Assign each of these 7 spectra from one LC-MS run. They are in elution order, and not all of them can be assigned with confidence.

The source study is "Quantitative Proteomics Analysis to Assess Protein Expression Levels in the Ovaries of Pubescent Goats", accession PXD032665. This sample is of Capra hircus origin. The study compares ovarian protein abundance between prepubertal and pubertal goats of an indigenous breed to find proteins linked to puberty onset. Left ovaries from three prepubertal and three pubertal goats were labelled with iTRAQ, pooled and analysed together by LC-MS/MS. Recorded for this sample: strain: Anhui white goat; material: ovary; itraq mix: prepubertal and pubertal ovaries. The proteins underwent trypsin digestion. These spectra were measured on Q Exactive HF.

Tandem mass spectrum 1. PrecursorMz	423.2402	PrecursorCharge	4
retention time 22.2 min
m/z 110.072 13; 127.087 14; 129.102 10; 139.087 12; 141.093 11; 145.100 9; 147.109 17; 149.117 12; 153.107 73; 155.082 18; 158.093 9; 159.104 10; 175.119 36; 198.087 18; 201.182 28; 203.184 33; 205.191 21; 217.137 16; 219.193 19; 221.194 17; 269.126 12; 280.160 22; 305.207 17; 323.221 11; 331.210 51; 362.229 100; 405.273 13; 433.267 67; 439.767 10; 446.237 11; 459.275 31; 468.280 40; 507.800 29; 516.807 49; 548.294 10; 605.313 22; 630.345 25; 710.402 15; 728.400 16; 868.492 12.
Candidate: no reliable match

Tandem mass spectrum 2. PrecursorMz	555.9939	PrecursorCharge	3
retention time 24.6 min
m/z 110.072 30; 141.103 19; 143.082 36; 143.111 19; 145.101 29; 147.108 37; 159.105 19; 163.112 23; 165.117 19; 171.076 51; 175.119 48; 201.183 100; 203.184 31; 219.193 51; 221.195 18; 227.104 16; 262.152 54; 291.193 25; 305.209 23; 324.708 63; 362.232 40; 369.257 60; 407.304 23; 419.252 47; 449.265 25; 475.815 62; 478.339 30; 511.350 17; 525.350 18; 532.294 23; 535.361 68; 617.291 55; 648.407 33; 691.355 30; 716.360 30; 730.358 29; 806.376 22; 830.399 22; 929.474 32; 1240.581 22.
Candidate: (itraq8)-K(itraq8)VNVPEESR
Est. probability: 0.99
Explained peaks: 475.82 is b3++, 369.26 is b1++, 617.29 is y5, 262.15 is y2, 175.12 is y1, 929.47 is y8, 716.36 is y6, 830.40 is y7, 525.35 is b4++

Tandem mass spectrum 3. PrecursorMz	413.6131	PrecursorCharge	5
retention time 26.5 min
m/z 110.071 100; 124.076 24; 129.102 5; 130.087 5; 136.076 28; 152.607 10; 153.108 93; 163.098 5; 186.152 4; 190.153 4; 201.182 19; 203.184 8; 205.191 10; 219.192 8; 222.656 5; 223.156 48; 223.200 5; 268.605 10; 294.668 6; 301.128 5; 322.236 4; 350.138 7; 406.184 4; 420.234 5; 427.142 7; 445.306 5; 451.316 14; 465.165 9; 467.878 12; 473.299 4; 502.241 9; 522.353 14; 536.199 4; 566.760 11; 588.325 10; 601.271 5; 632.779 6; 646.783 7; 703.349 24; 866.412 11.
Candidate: (itraq8)-S(-h2o)VDDYHEC(cam)HLAK(itraq8)
Est. probability: 0.65
Close rivals: (itraq8)-SVD(-h2o)DYHEC(cam)HLAK(itraq8) (confidence 0.25); none of these (confidence 0.10)
Explained peaks (first sequence): 110.07 is imm. H, 136.08 is imm. Y, 703.35 is b4, 451.32 is y1, 522.35 is y2, 866.41 is b5, 566.76 is b7++, 588.33 is b3, 502.24 is b6++, 646.78 is b8++, 301.13 is int. YH, 445.31 is a2, 473.30 is b2

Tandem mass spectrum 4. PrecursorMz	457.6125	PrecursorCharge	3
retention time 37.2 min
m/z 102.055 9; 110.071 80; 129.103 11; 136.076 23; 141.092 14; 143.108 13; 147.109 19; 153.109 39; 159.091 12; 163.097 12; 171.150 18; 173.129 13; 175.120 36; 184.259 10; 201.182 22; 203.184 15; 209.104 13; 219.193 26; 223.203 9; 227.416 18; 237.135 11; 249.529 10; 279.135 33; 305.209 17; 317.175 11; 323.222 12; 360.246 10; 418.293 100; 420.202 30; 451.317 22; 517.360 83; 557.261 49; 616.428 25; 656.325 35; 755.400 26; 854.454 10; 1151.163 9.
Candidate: (itraq8)-LVVVVHAC(pam)R
Est. probability: 0.75
Close rivals: none of these (confidence 0.25)
Explained peaks: 418.29 is b1, 517.36 is b2, 110.07 is imm. H, 557.26 is y4, 175.12 is y1, 656.33 is y5, 279.14 is y4++, 420.20 is y3, 755.40 is y6, 616.43 is b3, 305.21 is whole tag, 209.10 is int. HA, 237.14 is int. VH, 854.45 is y7

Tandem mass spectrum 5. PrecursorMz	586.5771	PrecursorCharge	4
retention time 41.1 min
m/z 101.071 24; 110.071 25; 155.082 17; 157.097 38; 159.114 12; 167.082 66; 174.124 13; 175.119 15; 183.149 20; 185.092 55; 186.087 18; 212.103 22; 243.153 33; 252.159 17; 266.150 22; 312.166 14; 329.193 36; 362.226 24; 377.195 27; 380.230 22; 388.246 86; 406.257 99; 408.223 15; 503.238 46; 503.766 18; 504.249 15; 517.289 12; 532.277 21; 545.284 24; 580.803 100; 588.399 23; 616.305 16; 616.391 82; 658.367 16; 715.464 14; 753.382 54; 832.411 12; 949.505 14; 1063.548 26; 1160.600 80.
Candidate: (itraq8)-TPIVGQPSVPGGPVHLC(pam)PGR
Est. probability: 0.75
Close rivals: none of these (confidence 0.25)
Explained peaks: 580.80 is y11++, 406.26 is b1, 616.39 is b3, 1160.60 is y11, 167.08 is int. PS-H2O, 185.09 is int. PS, 753.38 is y6, 503.24 is y4, 157.10 is int. VG, 329.19 is y3, 377.20 is y6++, 1063.55 is y10, 110.07 is imm. H, 101.07 is imm. Q, 545.28 is int. PGGPVH, 588.40 is a3, 212.10 is int. PGG, 532.28 is y10++, 186.09 is int. GQ, 503.77 is y9++, 155.08 is int. PG, 175.12 is y1, 408.22 is int. PGGPV, 715.46 is b4, 312.17 is y3-NH3, 949.51 is y8

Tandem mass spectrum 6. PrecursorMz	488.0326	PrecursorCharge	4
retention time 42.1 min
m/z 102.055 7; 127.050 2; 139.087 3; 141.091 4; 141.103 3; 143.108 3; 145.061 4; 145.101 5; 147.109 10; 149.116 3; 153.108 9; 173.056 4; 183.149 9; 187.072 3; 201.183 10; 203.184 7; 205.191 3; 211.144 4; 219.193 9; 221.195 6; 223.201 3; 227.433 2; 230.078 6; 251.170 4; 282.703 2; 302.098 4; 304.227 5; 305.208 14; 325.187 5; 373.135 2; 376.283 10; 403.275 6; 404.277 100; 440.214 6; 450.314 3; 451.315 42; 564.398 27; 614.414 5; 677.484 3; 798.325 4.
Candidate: (itraq8)-VPINDGN(deam)GEAILK(itraq8)
Est. probability: 0.35
Close rivals: (itraq8)-VPIN(deam)DGNGEAILK(itraq8) (confidence 0.05); none of these (confidence 0.60)
Explained peaks (first sequence): 404.28 is b1, 451.32 is y1, 564.40 is y2, 305.21 is whole tag, 376.28 is a1, 183.15 is int. PI-CO, 102.06 is imm. E, 230.08 is int. ND, 440.21 is int. PIND, 325.19 is int. PIN, 614.41 is b3, 145.06 is int. DG-CO, 302.10 is int. N(deam)GE, 211.14 is int. PI, 173.06 is int. DG, 187.07 is int. GE, 677.48 is y3, 373.14 is int. N(deam)GEA, 282.70 is y2++

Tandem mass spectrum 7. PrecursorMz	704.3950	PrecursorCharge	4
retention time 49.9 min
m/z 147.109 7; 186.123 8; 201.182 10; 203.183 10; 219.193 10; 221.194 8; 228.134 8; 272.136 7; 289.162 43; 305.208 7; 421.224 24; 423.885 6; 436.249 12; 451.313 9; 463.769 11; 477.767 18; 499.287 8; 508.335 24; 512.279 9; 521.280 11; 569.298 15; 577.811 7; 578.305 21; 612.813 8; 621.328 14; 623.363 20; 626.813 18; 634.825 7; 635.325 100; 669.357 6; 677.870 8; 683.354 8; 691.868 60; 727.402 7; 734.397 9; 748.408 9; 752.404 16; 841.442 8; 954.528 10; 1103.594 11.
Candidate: (itraq8)-GHLDNISNNLLIGAINVEN(deam)GK(itraq8)
Est. probability: 0.99
Explained peaks: 635.33 is b9++, 691.87 is b10++, 508.34 is y2, 421.22 is b5++, 578.31 is b8++, 623.36 is y3, 626.81 is b9-NH3++, 477.77 is b6++, 752.40 is y4, 569.30 is b8-H2O++, 521.28 is b7++, 954.53 is b6, 451.31 is y1, 748.41 is b11++, 734.40 is y4-H2O, 512.28 is b7-H2O++, 683.35 is b10-NH3++, 841.44 is b5, 228.13 is int. NI, 499.29 is b2, 727.40 is b4, 305.21 is whole tag